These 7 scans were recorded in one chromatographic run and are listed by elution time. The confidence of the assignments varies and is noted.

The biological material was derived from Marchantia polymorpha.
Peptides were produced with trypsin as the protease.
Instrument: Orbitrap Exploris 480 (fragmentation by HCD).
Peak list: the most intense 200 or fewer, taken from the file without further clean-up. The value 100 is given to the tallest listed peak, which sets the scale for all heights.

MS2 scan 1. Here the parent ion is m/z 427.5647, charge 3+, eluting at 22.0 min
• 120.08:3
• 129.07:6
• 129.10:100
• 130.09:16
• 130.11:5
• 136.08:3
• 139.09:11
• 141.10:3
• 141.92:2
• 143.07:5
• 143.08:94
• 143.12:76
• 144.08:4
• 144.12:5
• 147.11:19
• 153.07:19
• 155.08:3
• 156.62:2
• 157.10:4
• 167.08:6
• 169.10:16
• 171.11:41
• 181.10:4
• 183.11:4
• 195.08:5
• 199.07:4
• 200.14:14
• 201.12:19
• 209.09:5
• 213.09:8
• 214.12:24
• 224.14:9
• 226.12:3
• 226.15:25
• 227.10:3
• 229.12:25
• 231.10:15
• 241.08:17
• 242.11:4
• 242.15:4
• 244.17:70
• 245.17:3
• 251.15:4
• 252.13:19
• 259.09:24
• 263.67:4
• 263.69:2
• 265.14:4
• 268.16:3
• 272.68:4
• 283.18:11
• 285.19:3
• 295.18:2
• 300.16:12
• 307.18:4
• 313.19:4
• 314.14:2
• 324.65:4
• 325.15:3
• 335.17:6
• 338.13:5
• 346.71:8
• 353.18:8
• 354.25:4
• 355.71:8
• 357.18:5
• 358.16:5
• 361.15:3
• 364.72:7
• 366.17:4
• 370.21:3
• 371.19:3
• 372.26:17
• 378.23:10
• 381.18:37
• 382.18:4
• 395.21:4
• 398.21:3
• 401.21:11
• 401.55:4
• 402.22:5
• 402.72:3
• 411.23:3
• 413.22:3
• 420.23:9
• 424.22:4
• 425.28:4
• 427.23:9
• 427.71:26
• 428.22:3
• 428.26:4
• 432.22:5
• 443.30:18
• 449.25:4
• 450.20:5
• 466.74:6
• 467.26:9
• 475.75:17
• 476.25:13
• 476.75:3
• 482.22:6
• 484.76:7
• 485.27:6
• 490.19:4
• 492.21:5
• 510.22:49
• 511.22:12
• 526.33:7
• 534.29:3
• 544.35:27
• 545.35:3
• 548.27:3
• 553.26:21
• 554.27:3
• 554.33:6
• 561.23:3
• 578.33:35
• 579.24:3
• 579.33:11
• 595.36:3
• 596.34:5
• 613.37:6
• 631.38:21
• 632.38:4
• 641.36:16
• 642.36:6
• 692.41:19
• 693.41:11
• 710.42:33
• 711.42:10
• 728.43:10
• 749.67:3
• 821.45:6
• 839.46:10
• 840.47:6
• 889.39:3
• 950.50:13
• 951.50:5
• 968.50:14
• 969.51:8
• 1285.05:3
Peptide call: AAAVEEPS(-h2o)TAKPK
Confidence in the match: low
Close rivals: AAAVEE(-h2o)PSTAKPK - very low; AAAVEEPST(-h2o)AKPK - very low
Localization is not certain.
Measured neutral mass: 1279.672 Da
Ions assigned, assuming the first: y1-H2O at 129.10; y1-NH3 at 130.09; y1-H2O 13C at 130.11; b2 at 143.08; b2 13C at 144.08; y1 at 147.11; b3 at 214.12; y2-H2O at 226.15; internal S(-h2o)TA at 242.11; internal AAV at 242.15; y2 at 244.17; y2 13C at 245.17; y5-H2O 2+ at 263.67; y5 2+ at 272.68; a4 at 285.19; b4-H2O at 295.18; internal AVE at 300.16; b4 at 313.19; y7-H2O 2+ at 346.71; y3-H2O at 354.25; y7 2+ at 355.71; internal VEE at 358.16; internal S(-h2o)TAK at 370.21; internal AAVE at 371.19; y3 at 372.26; y8-H2O 2+ at 411.23; y8 2+ at 420.23; b5-H2O at 424.22; y4-H2O at 425.28; y4 at 443.30; internal PS(-h2o)TAK at 467.26; y9-H2O 2+ at 475.75; y9-H2O 2+ 13C at 476.25; y9-H2O 2+ 13C2 at 476.75; y9 2+ at 484.76; y5-H2O at 526.33; y10 2+ at 534.29; y5 at 544.35; y5 13C at 545.35; b6-H2O at 553.26; b6-H2O 13C at 554.27; y6-H2O at 595.36; y6-NH3 at 596.34; y6 at 613.37; y7-H2O at 692.41; y7-H2O 13C at 693.41; y7 at 710.42; y7 13C at 711.42; y8-H2O at 821.45; y8 at 839.46; y8 13C at 840.47; y9-H2O at 950.50; y9-H2O 13C at 951.50; y9 at 968.50; y9 13C at 969.51

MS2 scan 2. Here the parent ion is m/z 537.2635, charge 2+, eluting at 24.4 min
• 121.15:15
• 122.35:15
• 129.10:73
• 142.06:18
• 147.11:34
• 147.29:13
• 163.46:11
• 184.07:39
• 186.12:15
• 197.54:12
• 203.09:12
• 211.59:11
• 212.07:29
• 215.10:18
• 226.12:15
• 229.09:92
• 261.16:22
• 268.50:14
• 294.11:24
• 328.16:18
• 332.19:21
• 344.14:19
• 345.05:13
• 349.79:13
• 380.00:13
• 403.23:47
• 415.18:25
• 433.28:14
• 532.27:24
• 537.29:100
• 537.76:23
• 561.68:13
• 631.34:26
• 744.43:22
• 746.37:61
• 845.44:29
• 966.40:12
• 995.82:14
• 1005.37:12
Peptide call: NNVDVEAANK
Confidence in the match: high
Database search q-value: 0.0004; Species: Marchantia polymorpha; Measured neutral mass: 1072.512 Da; Termini: one end was not made by the enzyme
Ions assigned: y1-H2O at 129.10; y1 at 147.11; b2-NH3 at 212.07; internal VD at 215.10; b2 at 229.09; y2 at 261.16; b3 at 328.16; y3 at 332.19; internal DVE at 344.14; y4 at 403.23; internal DVEA at 415.18; y5 at 532.27; y6 at 631.34; y7 at 746.37; y8 at 845.44

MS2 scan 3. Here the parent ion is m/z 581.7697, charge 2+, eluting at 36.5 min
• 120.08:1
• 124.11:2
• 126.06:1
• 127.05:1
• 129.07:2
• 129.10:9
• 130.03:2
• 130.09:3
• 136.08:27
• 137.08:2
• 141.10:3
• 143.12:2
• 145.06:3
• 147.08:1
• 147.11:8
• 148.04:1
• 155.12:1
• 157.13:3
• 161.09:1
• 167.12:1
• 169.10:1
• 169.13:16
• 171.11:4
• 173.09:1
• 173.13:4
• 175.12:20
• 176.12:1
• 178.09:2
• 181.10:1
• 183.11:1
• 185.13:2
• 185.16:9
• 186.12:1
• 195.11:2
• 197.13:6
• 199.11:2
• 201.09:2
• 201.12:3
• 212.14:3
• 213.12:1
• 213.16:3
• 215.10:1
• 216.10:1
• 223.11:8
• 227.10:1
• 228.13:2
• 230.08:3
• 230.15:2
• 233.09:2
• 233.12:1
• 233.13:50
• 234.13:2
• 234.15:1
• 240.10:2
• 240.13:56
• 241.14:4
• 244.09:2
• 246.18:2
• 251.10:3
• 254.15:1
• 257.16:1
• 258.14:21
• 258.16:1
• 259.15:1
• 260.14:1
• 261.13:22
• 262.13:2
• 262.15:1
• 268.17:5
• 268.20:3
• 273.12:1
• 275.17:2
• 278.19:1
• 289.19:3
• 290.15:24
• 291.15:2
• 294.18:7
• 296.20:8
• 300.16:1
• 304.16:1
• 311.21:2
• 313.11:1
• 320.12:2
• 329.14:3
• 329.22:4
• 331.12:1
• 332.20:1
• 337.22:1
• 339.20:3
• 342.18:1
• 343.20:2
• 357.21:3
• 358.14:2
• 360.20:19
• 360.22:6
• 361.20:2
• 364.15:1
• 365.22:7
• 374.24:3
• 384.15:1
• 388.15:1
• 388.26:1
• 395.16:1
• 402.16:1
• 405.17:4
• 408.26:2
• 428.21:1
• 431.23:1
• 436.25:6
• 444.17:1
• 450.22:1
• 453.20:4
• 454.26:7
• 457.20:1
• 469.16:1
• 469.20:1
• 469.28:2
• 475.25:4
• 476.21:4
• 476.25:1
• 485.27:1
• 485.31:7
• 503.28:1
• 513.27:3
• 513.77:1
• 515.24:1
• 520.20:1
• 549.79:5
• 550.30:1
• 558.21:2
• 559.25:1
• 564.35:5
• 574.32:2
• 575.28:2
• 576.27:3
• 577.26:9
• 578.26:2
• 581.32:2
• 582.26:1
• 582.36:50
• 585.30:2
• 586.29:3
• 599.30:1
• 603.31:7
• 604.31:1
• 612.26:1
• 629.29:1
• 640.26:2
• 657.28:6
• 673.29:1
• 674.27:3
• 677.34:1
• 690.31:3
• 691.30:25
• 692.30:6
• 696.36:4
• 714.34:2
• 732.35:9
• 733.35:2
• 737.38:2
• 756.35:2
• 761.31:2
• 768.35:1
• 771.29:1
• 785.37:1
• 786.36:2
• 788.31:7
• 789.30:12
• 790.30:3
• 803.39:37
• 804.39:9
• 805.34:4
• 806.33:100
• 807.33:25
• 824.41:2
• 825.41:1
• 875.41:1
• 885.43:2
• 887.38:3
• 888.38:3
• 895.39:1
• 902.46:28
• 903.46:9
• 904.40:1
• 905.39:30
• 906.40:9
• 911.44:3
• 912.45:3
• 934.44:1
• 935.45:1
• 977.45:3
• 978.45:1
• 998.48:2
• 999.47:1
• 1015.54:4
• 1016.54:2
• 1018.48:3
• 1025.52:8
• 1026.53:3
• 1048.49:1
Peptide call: YSSSYAEVQK as its M+1 isotope
Confidence in the match: medium
Measured neutral mass: 1161.525 Da (M+1 peak)
Ions assigned: y1-H2O at 129.10; y1-NH3 at 130.09; imm Y at 136.08; imm Y 13C at 137.08; y1 at 147.11; a2 at 223.11; b2-H2O at 233.09; b2 at 251.10; y2-H2O at 257.16; y2-NH3 at 258.14; y2-NH3 13C at 259.15; y2 at 275.17; b3-H2O at 320.12; y3-NH3 at 357.21; y6-H2O 2+ at 360.20; y3 at 374.24; y4-H2O at 485.27; y4 at 503.28; y5 at 574.32; y6 at 737.38; b7 at 788.31; y7 at 824.41; y7 13C at 825.41; b8 at 887.38; y8 at 911.44; y8 13C at 912.45; y9 at 998.48; y9 13C at 999.47

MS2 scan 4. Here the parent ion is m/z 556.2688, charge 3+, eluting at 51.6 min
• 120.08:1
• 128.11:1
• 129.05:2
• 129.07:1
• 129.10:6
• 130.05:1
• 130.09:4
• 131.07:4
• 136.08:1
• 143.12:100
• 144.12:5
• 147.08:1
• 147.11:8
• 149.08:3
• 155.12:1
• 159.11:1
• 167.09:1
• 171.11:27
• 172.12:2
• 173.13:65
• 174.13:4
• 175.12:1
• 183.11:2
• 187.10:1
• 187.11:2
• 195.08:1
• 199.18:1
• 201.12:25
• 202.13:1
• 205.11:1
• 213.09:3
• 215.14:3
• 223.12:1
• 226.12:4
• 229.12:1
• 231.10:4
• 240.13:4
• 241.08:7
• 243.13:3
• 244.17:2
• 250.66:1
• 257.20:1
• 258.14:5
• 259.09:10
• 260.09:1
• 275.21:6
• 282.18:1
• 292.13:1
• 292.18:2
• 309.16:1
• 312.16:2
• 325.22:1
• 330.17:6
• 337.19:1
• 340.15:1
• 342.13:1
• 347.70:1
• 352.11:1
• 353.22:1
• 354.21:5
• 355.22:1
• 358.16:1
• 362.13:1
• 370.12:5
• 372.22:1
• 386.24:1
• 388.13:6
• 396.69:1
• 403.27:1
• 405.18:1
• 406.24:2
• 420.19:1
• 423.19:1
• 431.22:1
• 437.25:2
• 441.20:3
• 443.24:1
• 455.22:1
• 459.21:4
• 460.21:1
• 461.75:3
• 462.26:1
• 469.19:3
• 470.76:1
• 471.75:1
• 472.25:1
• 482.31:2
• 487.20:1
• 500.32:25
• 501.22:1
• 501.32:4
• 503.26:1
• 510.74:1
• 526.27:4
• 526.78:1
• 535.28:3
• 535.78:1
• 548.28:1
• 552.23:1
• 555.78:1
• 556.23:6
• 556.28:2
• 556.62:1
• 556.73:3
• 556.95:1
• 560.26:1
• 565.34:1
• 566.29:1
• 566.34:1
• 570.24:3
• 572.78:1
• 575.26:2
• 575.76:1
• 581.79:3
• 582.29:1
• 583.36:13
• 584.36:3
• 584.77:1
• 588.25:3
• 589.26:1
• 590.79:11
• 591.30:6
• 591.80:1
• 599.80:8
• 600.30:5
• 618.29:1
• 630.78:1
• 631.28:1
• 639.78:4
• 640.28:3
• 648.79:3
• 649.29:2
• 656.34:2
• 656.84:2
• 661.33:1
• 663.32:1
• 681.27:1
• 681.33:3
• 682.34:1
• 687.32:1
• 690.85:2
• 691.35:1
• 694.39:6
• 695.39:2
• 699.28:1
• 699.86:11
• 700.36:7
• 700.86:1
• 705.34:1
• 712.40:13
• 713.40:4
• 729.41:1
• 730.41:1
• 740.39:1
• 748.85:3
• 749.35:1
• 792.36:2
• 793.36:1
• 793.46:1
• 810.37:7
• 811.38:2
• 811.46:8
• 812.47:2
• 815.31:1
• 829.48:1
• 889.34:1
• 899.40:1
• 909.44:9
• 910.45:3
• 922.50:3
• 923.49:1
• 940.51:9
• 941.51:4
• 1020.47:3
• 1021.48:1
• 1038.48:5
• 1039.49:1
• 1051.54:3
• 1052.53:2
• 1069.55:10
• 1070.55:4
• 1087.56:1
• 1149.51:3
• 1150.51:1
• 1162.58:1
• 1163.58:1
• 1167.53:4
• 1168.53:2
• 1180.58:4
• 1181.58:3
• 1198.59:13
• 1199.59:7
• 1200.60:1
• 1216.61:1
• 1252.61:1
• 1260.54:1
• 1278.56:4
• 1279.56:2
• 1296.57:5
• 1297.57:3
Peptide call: AVSIEEEVET(ph)PQKK
Confidence in the match: high
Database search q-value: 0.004; Species: Marchantia polymorpha; Measured neutral mass: 1665.785 Da
Ions assigned: y1-H2O at 129.10; y1-NH3 at 130.09; a2 at 143.12; a2 13C at 144.12; y1 at 147.11; internal VS-CO at 159.11; b2 at 171.11; b2 13C at 172.12; internal SI-CO at 173.13; internal SI-CO 13C at 174.13; internal SI-H2O at 183.11; internal VS at 187.11; internal SI at 201.12; internal SI 13C at 202.13; internal IE-CO at 215.14; internal PQ at 226.12; internal EV at 229.12; internal EE-CO at 231.10; b3-H2O at 240.13; internal EE-H2O at 241.08; internal IE at 243.13; y4 2+ at 250.66; y2-H2O at 257.20; b3 at 258.14; internal EE at 259.09; internal EE 13C at 260.09; y2 at 275.21; y5-H3PO4 2+ at 292.18; internal SIE-H2O at 312.16; internal SIE at 330.17; internal EEV-H2O at 340.15; b4-H2O at 353.22; internal PQK at 354.21; internal PQK 13C at 355.22; internal EEV at 358.16; internal EEE-H2O at 370.12; y3-NH3 at 386.24; internal EEE at 388.13; y6-H2O 2+ at 396.69; y3 at 403.27; y7-H3PO4 2+ at 406.24; y7 2+ at 455.22; internal SIEE at 459.21; internal SIEE 13C at 460.21; y8-H3PO4 2+ at 470.76; y4-H2O at 482.31; internal EEEV at 487.20; y4 at 500.32; y4 13C at 501.32; y8-H2O 2+ at 510.74; y9-H3PO4 2+ at 535.28; y9-H3PO4 2+ 13C at 535.78; y9-H2O 2+ at 575.26; y9-H2O 2+ 13C at 575.76; y5-H3PO4 at 583.36; y5-H3PO4 13C at 584.36; y10-H3PO4 2+ at 599.80; y10-H3PO4 2+ 13C at 600.30; y10-H2O 2+ at 639.78; y10-H2O 2+ 13C at 640.28; y10 2+ at 648.79; y10 2+ 13C at 649.29; y11-H3PO4 2+ at 656.34; y11-H3PO4 2+ 13C at 656.84; y5-H2O at 663.32; y5 at 681.33; y5 13C at 682.34; y12-H3PO4 2+ at 699.86; y12-H3PO4 2+ 13C at 700.36; y12-H3PO4 2+ 13C2 at 700.86; y6-H3PO4 at 712.40; y6-H3PO4 13C at 713.40; y12 2+ at 748.85; y12 2+ 13C at 749.35; y6-H2O at 792.36; y6-H2O 13C at 793.36; y6 at 810.37; y6 13C at 811.38; y7-H3PO4 at 811.46; y7-H3PO4 13C at 812.47; y7 at 909.44; y7 13C at 910.45; y8-H3PO4 at 940.51; y8-H3PO4 13C at 941.51; y8-H2O at 1020.47; y8-H2O 13C at 1021.48; y8 at 1038.48; y8 13C at 1039.49; y9-H3PO4 at 1069.55; y9-H3PO4 13C at 1070.55; y9-H2O at 1149.51; y9-H2O 13C at 1150.51; y9 at 1167.53; y9 13C at 1168.53; y10-H3PO4 at 1198.59; y10-H3PO4 13C at 1199.59; y10-H3PO4 13C2 at 1200.60; y10-H2O at 1278.56; y10-H2O 13C at 1279.56; y10 at 1296.57; y10 13C at 1297.57

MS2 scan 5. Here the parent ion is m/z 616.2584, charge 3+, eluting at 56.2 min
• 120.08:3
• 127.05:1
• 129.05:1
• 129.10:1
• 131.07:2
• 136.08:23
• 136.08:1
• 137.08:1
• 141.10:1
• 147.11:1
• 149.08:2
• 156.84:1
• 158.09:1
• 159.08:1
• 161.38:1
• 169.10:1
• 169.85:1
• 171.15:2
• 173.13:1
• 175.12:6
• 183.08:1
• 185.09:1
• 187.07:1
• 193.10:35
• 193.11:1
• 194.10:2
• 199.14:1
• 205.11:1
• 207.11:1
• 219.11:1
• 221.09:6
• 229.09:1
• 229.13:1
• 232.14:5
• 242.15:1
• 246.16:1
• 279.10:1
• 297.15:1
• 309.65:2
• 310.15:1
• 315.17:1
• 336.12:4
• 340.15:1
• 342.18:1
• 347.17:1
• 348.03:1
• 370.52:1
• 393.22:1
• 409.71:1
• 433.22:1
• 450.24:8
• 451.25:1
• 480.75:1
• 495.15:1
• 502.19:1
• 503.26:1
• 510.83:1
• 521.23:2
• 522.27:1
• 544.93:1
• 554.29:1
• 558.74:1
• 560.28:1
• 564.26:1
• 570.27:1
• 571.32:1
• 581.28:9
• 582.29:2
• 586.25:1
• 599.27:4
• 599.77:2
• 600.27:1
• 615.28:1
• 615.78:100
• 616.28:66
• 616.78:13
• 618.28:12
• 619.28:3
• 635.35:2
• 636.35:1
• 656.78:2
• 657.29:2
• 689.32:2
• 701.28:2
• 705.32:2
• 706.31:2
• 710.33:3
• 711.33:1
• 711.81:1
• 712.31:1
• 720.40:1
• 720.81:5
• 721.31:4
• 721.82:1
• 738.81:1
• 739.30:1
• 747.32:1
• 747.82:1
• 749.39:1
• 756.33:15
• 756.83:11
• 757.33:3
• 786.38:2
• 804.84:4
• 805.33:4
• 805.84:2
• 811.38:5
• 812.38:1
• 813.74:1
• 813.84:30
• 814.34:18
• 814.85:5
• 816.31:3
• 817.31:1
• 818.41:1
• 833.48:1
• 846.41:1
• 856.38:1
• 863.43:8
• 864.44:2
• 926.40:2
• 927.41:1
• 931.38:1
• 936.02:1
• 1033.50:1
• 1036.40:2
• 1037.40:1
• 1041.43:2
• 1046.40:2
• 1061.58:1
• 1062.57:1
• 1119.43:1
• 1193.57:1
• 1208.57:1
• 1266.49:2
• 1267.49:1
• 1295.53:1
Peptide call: GYDAQDRDDTEMGFAR
Confidence in the match: high
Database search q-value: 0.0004; Species: Marchantia polymorpha; Measured neutral mass: 1845.753 Da; Termini: one end was not made by the enzyme
Ions assigned: imm F at 120.08; imm Y at 136.08; imm Y 13C at 137.08; y1-NH3 at 158.09; internal DA-CO at 159.08; y1 at 175.12; internal DA at 187.07; a2 at 193.10; a2 13C at 194.10; internal FA at 219.11; b2 at 221.09; y2-NH3 at 229.13; y2 at 246.16; internal YD at 279.10; b3 at 336.12; y3 at 393.22; y4-NH3 at 433.22; y4 at 450.24; y4 13C at 451.25; internal DRDD at 502.19; y5-NH3 at 564.26; y5 at 581.28; y5 13C at 582.29; y10 2+ at 599.27; y10 2+ 13C at 599.77; y10 2+ 13C2 at 600.27; y11 2+ at 656.78; y11 2+ 13C at 657.29; y6 at 710.33; y6 13C at 711.33; y12-H2O 2+ at 711.81; y12-H2O 2+ 13C at 712.31; y12 2+ at 720.81; y12 2+ 13C at 721.31; y12 2+ 13C2 at 721.82; y13-H2O 2+ at 747.32; y13-H2O 2+ 13C at 747.82; y13 2+ at 756.33; y13 2+ 13C at 756.83; y13 2+ 13C2 at 757.33; y14-H2O 2+ at 804.84; y14-NH3 2+ at 805.33; y14-NH3 2+ 13C at 805.84; y7 at 811.38; y7 13C at 812.38; y14 2+ at 813.84; y14 2+ 13C at 814.34; y14 2+ 13C2 at 814.85; y8 at 926.40; y8 13C at 927.41; b9 at 1036.40; b9 13C at 1037.40; y9 at 1041.43; b10-H2O at 1119.43; b11 at 1266.49; b11 13C at 1267.49; y11-NH3 at 1295.53

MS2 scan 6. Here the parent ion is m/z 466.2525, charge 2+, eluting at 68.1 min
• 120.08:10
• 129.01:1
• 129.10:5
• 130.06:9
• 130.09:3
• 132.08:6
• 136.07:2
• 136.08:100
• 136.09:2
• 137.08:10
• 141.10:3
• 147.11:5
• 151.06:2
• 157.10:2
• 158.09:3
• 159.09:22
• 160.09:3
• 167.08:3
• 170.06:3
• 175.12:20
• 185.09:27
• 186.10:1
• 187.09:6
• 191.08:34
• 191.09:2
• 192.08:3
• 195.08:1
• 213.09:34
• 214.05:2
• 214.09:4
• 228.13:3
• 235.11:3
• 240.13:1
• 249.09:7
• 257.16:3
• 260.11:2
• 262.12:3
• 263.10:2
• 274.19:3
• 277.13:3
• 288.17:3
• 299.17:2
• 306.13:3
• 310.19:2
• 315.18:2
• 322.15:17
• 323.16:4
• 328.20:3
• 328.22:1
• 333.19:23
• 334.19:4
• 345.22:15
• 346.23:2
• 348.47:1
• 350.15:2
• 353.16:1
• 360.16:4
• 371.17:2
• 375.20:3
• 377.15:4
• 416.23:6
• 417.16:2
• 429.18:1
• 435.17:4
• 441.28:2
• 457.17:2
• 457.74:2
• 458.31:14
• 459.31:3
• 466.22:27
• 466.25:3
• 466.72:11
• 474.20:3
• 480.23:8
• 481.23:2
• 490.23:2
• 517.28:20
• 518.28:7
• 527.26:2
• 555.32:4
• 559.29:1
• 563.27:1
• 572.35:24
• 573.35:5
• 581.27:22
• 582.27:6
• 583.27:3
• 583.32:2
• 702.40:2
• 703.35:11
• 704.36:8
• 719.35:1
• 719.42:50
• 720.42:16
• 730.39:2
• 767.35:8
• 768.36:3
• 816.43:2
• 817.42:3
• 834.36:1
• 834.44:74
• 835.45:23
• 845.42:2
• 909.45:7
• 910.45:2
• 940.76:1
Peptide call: PDFNLAVR
Confidence in the match: high
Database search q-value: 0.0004; Species: Marchantia polymorpha; Measured neutral mass: 930.490 Da
Ions assigned: imm F at 120.08; y1-NH3 at 158.09; y1 at 175.12; a2 at 185.09; a2 13C at 186.10; b2-H2O at 195.08; b2 at 213.09; b2 13C at 214.09; internal NL at 228.13; internal DF-CO at 235.11; y2-NH3 at 257.16; internal FN at 262.12; internal DF at 263.10; y2 at 274.19; internal NLA at 299.17; y3-NH3 at 328.20; y3 at 345.22; y3 13C at 346.23; b3 at 360.16; internal FNL at 375.20; internal DFN at 377.15; y4-NH3 at 441.28; b4-NH3 at 457.17; p-NH3 2+ at 457.74; y4 at 458.31; y4 13C at 459.31; p 2+ at 466.25; b4 at 474.20; internal DFNL at 490.23; y5-NH3 at 555.32; y5 at 572.35; y5 13C at 573.35; y6-NH3 at 702.40; y6 at 719.42; y6 13C at 720.42; y7-H2O at 816.43; y7-NH3 at 817.42; y7 at 834.44; y7 13C at 835.45

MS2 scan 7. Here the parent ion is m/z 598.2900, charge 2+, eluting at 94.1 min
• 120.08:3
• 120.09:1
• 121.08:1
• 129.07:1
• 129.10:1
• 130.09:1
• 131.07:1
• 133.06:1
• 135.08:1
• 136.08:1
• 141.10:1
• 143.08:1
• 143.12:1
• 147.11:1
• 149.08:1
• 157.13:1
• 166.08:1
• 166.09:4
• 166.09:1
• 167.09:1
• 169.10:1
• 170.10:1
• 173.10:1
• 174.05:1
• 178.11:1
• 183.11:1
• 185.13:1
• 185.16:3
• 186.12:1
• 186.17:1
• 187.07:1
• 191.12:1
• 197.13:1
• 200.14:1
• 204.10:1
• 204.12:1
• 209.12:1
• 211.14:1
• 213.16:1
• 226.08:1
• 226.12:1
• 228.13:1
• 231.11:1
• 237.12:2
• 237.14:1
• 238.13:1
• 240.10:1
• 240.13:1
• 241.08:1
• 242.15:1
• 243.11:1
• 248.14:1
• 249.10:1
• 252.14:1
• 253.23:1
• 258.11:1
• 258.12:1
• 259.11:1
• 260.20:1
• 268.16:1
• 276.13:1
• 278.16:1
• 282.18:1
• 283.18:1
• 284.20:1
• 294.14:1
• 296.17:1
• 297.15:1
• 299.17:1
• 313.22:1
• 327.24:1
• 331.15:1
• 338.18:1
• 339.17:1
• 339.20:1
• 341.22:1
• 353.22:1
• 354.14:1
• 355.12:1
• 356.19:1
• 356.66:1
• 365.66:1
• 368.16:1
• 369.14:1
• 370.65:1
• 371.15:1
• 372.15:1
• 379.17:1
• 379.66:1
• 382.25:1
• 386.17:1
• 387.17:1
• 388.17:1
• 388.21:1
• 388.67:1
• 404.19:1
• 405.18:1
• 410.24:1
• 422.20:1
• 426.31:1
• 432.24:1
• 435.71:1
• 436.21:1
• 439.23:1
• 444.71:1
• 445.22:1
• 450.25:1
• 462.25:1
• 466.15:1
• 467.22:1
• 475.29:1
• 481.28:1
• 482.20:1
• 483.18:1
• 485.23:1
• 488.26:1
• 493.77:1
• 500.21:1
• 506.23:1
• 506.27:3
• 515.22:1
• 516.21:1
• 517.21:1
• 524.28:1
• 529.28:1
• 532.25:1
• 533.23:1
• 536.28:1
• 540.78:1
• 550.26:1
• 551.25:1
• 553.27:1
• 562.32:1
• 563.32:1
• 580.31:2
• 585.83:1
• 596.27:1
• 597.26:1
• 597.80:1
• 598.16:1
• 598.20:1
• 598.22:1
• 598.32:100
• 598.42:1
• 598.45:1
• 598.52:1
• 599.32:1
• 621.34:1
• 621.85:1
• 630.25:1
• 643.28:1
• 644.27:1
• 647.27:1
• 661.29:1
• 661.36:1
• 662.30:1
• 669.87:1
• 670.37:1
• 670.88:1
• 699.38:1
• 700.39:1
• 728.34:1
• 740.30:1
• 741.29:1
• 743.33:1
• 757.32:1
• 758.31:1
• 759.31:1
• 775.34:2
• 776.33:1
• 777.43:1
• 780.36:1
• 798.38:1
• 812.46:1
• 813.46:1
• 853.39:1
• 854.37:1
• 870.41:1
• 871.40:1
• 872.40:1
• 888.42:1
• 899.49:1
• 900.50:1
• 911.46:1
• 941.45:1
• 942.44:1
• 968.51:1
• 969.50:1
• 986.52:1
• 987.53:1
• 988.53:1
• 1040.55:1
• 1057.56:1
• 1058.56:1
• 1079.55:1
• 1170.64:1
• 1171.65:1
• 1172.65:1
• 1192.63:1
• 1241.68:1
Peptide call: QFQEQNLAAF
Confidence in the match: high
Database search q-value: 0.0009; Species: Marchantia polymorpha; Measured neutral mass: 1194.565 Da; Termini: one end was not made by the enzyme
Ions assigned: imm F at 120.08; imm F 13C at 121.08; y1 at 166.09; y1 13C at 167.09; y2 at 237.12; y2 13C at 238.13; a2 at 248.14; b2-H2O at 258.12; b2-NH3 at 259.11; b2 at 276.13; internal NLA at 299.17; internal EQN-H2O at 354.14; internal QNL at 356.19; internal QEQ-H2O at 368.16; internal EQN at 372.15; internal QEQ at 386.17; b3-NH3 at 387.17; b3 at 404.19; internal FQE at 405.18; internal EQNL at 485.23; internal QEQN at 500.21; b4-H2O at 515.22; b4-NH3 at 516.21; b4-NH3 13C at 517.21; b4 at 533.23; b5-H2O at 643.28; b5-NH3 at 644.27; b5 at 661.29; b5 13C at 662.30; b6-H2O at 757.32; b6-NH3 at 758.31; b6-NH3 13C at 759.31; b6 at 775.34; b6 13C at 776.33; b7-H2O at 870.41; b7-NH3 at 871.40; b7-NH3 13C at 872.40; b7 at 888.42; b8-H2O at 941.45; b8-NH3 at 942.44